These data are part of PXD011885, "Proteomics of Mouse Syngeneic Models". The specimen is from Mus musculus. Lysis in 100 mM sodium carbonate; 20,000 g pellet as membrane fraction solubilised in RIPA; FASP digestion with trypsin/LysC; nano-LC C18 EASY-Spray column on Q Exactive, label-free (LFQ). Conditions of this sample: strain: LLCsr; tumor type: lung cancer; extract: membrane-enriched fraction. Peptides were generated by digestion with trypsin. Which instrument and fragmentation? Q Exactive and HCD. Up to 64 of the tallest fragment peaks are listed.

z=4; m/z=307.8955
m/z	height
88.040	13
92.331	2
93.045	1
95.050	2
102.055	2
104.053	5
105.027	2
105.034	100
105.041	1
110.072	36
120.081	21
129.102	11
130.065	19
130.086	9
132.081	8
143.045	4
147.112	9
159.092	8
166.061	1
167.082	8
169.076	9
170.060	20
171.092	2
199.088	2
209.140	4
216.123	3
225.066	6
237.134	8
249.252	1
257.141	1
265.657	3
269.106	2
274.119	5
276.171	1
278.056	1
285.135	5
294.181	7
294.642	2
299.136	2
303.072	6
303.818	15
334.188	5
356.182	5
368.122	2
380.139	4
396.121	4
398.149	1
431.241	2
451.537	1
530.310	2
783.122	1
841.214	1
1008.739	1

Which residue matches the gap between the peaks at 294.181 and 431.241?
Gap: 137.060 | Match: histidine (H) | Residue mass: 137.059

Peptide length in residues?
Residues: 9.

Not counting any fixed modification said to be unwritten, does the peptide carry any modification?
Modifications to report: none.

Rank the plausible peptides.
  DWEMHVHFK (99%)

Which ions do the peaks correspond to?
88.040 a1; 102.055 Imm-E; 104.053 Imm-M; 110.072 Imm-H; 120.081 Imm-F; 129.102 y1-H2O; 130.086 y1-NH3; 147.112 y1; 159.092 Imm-W; 216.123 y3^2; 257.141 y4-NH3^2; 265.657 y4^2; 274.119 a2; 276.171 y2-H2O; 294.181 y2; 334.188 y5^2; 380.139 internal EMH-H2O; 398.149 internal EMH; 431.241 y3; 530.310 y4

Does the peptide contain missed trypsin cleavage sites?
No.

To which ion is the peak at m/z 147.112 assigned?
The ion y1 gives the peak at m/z 147.112; it corresponds to the last residue (K), charge 1+.